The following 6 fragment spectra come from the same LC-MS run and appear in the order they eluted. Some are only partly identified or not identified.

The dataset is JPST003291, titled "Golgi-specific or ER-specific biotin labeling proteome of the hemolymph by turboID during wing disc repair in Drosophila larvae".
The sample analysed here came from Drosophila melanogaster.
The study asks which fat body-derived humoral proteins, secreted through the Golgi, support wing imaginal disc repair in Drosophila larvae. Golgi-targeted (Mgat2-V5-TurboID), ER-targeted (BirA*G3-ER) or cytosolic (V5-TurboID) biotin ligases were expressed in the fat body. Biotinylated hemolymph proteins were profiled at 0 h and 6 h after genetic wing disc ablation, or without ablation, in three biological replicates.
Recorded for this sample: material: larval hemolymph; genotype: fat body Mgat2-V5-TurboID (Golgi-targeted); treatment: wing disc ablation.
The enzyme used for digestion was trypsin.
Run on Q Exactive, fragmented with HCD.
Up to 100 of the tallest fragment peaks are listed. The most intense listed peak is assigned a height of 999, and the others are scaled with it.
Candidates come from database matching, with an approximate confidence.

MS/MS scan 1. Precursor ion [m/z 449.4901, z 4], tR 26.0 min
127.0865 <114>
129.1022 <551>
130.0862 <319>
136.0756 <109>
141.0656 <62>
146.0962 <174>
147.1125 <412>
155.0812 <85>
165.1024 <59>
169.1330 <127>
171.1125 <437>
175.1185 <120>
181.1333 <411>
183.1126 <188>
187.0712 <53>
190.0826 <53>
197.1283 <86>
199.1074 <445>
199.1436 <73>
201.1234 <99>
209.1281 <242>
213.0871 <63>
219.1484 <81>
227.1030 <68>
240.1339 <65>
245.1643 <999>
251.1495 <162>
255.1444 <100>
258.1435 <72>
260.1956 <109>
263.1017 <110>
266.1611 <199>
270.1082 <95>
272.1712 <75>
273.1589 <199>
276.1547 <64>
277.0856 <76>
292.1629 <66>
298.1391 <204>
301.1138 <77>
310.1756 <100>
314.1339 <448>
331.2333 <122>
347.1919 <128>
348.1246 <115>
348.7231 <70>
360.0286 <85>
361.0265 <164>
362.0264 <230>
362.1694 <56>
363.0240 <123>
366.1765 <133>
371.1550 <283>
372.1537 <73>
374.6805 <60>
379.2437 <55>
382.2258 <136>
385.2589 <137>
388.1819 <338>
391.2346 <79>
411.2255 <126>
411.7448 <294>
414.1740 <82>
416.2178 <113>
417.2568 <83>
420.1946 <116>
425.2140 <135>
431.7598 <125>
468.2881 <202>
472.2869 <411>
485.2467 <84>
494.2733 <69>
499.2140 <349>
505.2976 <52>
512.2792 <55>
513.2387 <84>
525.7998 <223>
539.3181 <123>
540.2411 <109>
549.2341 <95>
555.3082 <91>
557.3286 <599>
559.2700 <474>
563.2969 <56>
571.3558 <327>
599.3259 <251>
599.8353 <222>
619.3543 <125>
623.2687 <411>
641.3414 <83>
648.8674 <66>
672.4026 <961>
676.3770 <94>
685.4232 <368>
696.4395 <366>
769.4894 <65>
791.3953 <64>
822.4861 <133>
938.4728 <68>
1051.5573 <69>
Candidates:
* (+26.02)-TADGQVFDLHKPEAIK, high, 85%
Fragment annotation:
129.1022 y1-H2O
130.0862 y1-NH3
147.1125 y1
171.1125 a2
199.1074 b2
260.1956 y2
298.1391 PEA internal
301.1138 DGQ internal
314.1339 b3
331.2333 y3
362.1694 VFD internal
366.1765 DLH internal
371.1550 b4
372.1537 ADGQ internal
379.2437 LHK internal
411.2255 PEAI internal
411.7448 y7²⁺
468.2881 y8²⁺
494.2733 DLHK internal
499.2140 b5
525.7998 y9²⁺
539.3181 y5-H2O
557.3286 y5
648.8674 y11²⁺
685.4232 y6
822.4861 y7

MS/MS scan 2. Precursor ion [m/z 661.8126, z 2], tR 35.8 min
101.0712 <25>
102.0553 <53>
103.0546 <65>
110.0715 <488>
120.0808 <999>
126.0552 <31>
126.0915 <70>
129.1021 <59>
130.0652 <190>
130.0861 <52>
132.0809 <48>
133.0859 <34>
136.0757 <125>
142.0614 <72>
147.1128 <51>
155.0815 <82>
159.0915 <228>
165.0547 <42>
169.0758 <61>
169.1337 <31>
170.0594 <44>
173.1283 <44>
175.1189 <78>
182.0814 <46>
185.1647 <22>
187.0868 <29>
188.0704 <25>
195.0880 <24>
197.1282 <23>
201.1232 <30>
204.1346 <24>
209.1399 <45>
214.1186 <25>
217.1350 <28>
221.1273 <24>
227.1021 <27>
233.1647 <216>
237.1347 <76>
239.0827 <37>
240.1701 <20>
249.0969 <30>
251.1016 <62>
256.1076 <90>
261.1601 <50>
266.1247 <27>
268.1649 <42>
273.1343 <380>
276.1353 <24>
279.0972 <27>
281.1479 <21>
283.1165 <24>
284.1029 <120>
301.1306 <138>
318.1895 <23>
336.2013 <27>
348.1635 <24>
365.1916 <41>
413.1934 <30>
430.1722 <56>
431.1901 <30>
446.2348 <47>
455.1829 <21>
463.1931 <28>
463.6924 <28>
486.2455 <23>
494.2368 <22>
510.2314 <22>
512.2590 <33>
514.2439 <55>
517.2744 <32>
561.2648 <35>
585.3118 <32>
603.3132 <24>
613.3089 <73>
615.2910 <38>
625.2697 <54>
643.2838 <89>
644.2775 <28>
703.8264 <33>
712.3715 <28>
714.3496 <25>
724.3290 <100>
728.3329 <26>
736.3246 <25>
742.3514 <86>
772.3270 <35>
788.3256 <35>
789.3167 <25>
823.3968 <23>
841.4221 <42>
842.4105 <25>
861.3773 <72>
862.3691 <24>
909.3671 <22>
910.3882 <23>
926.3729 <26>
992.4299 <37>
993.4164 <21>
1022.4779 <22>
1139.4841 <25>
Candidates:
* NWETFQHVVY, very low, 35%
Fragment annotation:
101.0712 Imm-Q
102.0553 Imm-E
110.0715 Imm-H
120.0808 Imm-F
136.0757 Imm-Y
159.0915 Imm-W
182.0814 y1
209.1399 HV-CO internal
237.1347 HV internal
266.1247 QH internal
273.1343 a2
276.1353 FQ internal
281.1479 y2
283.1165 b2-H2O
284.1029 b2-NH3
301.1306 b2
336.2013 HVV internal
365.1916 QHV internal
413.1934 FQH internal
430.1722 b3
463.1931 b7-H2O²⁺
463.6924 b7-NH3²⁺
512.2590 FQHV internal
517.2744 y4
788.3256 b6-H2O
789.3167 b6-NH3
926.3729 b7-NH3
1022.4779 y8

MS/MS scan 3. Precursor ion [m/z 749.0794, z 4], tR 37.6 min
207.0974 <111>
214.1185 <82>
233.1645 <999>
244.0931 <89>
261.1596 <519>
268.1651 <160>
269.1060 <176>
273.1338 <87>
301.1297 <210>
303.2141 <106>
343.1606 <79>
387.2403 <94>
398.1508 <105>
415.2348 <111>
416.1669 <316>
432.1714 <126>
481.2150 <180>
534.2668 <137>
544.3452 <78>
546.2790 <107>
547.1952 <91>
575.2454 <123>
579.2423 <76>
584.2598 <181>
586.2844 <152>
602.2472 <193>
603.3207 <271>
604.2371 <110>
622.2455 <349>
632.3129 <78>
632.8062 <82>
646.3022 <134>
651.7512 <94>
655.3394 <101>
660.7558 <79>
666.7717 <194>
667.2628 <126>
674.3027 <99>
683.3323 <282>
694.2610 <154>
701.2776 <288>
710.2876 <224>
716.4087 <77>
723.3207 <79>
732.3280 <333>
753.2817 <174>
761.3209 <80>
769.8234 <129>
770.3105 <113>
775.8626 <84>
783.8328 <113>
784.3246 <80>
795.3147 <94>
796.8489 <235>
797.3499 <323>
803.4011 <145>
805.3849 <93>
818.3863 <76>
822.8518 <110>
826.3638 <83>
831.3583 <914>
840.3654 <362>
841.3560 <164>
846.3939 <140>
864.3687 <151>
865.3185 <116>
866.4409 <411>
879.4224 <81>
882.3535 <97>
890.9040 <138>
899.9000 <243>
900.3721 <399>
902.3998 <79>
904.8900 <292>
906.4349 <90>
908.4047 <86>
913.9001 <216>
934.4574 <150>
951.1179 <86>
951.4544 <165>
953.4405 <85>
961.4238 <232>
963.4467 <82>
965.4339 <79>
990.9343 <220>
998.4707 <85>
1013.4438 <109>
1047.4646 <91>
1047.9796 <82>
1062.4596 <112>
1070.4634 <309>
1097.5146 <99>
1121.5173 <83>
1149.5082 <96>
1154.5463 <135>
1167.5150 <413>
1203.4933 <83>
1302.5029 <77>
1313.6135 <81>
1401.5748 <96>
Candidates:
* FIVNEGHHYGHGDESFPGLFMHYDTS, very high, 99%
Fragment annotation:
207.0974 y2
214.1185 VN internal
233.1645 a2
244.0931 NE internal
261.1596 b2
268.1651 PGL internal
269.1060 MH internal
273.1338 HY-CO internal
301.1297 HY internal
343.1606 VNE internal
415.2348 FPGL internal
432.1714 MHY internal
546.2790 PGLFM internal
547.1952 MHYD internal
579.2423 FMHY internal
584.2598 y10²⁺
586.2844 b5-NH3
603.3207 b5
604.2371 y5-H2O
622.2455 y5
646.3022 b11²⁺
683.3323 PGLFMH internal
723.3207 b13-H2O²⁺
732.3280 b13²⁺
753.2817 y6
796.8489 b14²⁺
797.3499 b14²⁺ isotope
831.3583 b15-H2O²⁺
840.3654 b15²⁺
882.3535 y7-H2O
904.8900 b16-H2O²⁺
913.9001 b16²⁺
934.4574 b8
990.9343 b18²⁺
1013.4438 y8
1047.4646 b19²⁺
1070.4634 y9
1097.5146 b9
1149.5082 y10-H2O
1154.5463 b10
1167.5150 y10

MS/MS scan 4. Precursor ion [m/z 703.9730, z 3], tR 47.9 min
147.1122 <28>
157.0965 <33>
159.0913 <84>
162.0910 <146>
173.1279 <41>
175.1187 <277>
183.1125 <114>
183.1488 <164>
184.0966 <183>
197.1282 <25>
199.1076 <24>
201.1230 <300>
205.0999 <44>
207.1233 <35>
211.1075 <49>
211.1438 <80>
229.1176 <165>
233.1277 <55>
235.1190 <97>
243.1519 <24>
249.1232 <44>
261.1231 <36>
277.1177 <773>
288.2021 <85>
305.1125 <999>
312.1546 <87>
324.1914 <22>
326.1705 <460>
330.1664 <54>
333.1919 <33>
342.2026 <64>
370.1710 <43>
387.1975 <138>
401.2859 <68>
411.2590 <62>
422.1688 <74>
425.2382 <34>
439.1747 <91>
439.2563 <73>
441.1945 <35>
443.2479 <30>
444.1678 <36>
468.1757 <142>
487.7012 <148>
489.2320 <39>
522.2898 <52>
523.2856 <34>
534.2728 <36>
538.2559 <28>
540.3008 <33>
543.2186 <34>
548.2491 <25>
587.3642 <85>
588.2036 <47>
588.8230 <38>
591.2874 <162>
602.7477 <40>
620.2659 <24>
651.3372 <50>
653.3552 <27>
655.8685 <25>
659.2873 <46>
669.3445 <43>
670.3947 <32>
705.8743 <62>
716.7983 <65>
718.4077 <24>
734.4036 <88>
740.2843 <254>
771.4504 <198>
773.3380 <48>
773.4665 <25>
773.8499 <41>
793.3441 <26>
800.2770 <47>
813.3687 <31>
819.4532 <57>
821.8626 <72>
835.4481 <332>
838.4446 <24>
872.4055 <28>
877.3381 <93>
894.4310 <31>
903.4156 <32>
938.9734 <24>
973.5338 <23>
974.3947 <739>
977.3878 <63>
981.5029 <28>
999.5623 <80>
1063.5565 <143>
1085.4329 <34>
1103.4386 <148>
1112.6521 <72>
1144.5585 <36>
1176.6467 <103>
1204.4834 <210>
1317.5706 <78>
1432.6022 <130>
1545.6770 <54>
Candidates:
* [+26.0157]-YDYPLDLTEPHC[+45.9877]GFPDR, low, 40%
Fragment annotation:
162.0910 a1
175.1187 y1
183.1488 PL-CO internal
201.1230 LD-CO internal
207.1233 PH-CO internal
211.1438 PL internal
229.1176 LD internal
233.1277 YP-CO internal
235.1190 PH internal
261.1231 YP internal
277.1177 a2
305.1125 b2
312.1546 DLT-H2O internal
326.1705 PLD internal
330.1664 DLT internal
342.2026 LDL internal
370.1710 y3-NH3
387.1975 y3
439.1747 y7²⁺
439.2563 PLDL internal
443.2479 LDLT internal
468.1757 b3
487.7012 y8²⁺
489.2320 DYPL internal
540.3008 PLDLT internal
543.2186 y9-H2O²⁺
548.2491 y14³⁺
588.2036 PHC[+45.9877]GF internal
591.2874 y5
602.7477 y10²⁺
659.2873 y11²⁺
669.3445 PLDLTE internal
716.7983 y12²⁺
740.2843 y6
773.3380 y13²⁺
793.3441 b6
821.8626 y14²⁺
877.3381 y7
974.3947 y8
1085.4329 y9-H2O
1103.4386 y9
1204.4834 y10
1317.5706 y11
1432.6022 y12
1545.6770 y13

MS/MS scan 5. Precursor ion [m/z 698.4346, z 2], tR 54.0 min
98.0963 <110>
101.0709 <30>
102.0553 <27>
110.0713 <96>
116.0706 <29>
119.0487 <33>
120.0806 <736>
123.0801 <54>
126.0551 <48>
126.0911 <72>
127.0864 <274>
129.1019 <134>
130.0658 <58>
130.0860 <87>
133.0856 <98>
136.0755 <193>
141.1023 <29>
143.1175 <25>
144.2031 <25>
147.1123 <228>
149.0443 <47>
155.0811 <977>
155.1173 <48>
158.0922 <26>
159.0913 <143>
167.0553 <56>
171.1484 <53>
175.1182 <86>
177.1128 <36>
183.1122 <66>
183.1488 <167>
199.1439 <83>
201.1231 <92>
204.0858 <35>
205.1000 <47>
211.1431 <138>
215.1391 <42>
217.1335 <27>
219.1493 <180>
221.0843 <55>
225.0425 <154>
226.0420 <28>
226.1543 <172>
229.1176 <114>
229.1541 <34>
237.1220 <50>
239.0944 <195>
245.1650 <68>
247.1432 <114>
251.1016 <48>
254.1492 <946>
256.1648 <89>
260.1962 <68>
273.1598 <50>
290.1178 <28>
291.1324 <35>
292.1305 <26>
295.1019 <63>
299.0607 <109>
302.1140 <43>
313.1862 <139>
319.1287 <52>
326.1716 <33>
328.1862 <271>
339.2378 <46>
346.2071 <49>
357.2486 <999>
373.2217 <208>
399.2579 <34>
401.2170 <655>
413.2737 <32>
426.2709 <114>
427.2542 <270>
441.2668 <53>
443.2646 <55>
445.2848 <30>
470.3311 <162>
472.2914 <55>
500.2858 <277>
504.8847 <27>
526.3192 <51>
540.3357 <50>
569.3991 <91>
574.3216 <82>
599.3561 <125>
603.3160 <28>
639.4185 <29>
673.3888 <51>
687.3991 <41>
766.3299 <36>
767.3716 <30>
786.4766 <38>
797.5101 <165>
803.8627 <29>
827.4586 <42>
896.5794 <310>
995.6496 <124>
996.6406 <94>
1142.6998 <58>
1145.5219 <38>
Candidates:
* (+26.02)-AGVFVVVEVIPLK, high, 90%
Fragment annotation:
102.0553 Imm-E
120.0806 Imm-F
127.0864 a2
129.1019 y1-H2O
130.0860 y1-NH3
147.1123 y1
155.0811 b2
171.1484 VV-CO internal
183.1488 IP-CO internal
199.1439 VV internal
201.1231 VE-CO internal
211.1431 IP internal
219.1493 VF-CO internal
226.1543 a3
229.1176 VE internal
247.1432 VF internal
254.1492 b3
260.1962 y2
328.1862 VVE internal
339.2378 y3-H2O
357.2486 y3
373.2217 a4
399.2579 y7²⁺
401.2170 b4
427.2542 VVVE internal
441.2668 VEVI internal
470.3311 y4
472.2914 a5
500.2858 b5
569.3991 y5
599.3561 b6
797.5101 y7
827.4586 b8
896.5794 y8
995.6496 y9

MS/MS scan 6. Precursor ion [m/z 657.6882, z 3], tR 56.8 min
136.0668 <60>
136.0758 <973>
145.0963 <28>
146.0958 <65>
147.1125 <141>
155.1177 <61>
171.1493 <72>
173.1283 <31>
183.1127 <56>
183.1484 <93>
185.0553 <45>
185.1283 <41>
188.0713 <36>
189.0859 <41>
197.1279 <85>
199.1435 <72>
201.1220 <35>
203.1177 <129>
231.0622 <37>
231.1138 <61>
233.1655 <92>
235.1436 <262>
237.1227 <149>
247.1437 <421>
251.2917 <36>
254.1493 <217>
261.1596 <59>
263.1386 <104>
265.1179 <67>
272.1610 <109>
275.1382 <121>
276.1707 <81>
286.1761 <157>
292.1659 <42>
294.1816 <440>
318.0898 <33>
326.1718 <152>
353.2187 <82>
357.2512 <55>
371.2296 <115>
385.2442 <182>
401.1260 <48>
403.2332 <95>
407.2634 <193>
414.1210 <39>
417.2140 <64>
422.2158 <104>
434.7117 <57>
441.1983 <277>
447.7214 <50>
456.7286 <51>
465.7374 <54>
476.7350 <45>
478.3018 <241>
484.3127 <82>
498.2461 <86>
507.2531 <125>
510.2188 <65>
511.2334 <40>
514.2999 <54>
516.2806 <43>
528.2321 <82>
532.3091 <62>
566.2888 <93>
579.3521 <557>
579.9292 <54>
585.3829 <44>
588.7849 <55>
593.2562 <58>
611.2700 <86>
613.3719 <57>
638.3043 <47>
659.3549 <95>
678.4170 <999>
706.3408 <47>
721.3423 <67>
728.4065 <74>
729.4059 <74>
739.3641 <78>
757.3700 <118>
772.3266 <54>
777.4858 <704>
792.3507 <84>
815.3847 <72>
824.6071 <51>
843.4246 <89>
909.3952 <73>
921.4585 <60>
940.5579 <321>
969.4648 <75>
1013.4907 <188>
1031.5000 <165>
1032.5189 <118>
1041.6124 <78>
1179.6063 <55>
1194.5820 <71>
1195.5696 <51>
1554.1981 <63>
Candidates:
* (+26.02)-TFKPLDDSTYVVTALFK, moderate, 75%
Fragment annotation:
136.0758 Imm-Y
147.1125 y1
171.1493 VV-CO internal
173.1283 VT-CO internal
183.1127 VT-H2O internal
185.1283 AL internal
189.0859 ST internal
199.1435 VV internal
201.1220 VT internal
231.0622 DD internal
233.1655 LF-CO internal
235.1436 YV-CO internal
237.1227 TY-CO internal
247.1437 a2
254.1493 VTA-H2O internal
261.1596 LF internal
263.1386 YV internal
265.1179 TY internal
272.1610 VTA internal
275.1382 b2
276.1707 y2-H2O
286.1761 TAL internal
294.1816 y2
326.1718 PLD internal
371.2296 VVTA internal
385.2442 VTAL internal
403.2332 b3
407.2634 y3
422.2158 b7²⁺
441.1983 PLDD internal
456.7286 b8-H2O²⁺
465.7374 b8²⁺
478.3018 y4
507.2531 b9-H2O²⁺
528.2321 PLDDS internal
579.3521 y5
588.7849 b10-H2O²⁺
613.3719 b5
678.4170 y6
728.4065 b6
777.4858 y7
843.4246 b7
940.5579 y8
1013.4907 b9-H2O
1031.5000 b9
1041.6124 y9
1194.5820 b10